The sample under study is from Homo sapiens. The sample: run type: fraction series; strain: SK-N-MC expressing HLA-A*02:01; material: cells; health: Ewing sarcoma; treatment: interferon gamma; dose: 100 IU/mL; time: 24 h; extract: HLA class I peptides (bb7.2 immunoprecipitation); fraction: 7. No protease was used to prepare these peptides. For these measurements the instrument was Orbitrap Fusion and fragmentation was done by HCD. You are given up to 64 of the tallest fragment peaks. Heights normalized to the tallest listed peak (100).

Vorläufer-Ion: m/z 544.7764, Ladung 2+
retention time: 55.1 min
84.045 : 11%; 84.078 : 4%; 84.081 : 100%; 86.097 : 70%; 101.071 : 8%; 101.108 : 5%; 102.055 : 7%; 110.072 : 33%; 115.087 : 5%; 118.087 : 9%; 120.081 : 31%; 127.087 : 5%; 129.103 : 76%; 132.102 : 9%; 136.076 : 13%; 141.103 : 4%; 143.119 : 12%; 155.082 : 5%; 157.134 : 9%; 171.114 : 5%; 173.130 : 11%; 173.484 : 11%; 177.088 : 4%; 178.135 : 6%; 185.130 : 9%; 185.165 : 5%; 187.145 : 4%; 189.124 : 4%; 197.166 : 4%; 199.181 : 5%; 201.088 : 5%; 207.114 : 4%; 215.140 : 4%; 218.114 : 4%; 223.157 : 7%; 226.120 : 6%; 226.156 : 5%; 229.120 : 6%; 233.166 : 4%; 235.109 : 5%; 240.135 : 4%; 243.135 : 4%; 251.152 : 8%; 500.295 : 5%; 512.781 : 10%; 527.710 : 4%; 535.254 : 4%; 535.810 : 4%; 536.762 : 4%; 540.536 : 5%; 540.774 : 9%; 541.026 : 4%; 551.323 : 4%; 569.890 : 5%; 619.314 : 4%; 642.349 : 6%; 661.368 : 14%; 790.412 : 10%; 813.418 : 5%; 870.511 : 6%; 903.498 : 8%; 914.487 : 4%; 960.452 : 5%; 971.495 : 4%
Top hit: KM(+15.99)DFKSFGL
Confidence in the match: firm
Calculated monoisotopic mass: 1087.5372 Da | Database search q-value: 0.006 | Taxon: Homo sapiens | Observed mass: 1087.538 Da
Fragment assignments:
mz,ion
132.102,y1
189.124,y2
551.323,y5
813.418,y7
960.452,y8
171.114,y2-H2O
101.108,a1
512.781,precursor-CH4SO++
84.081,Imm-K-NH3
86.097,Imm-L/I
120.081,Imm-F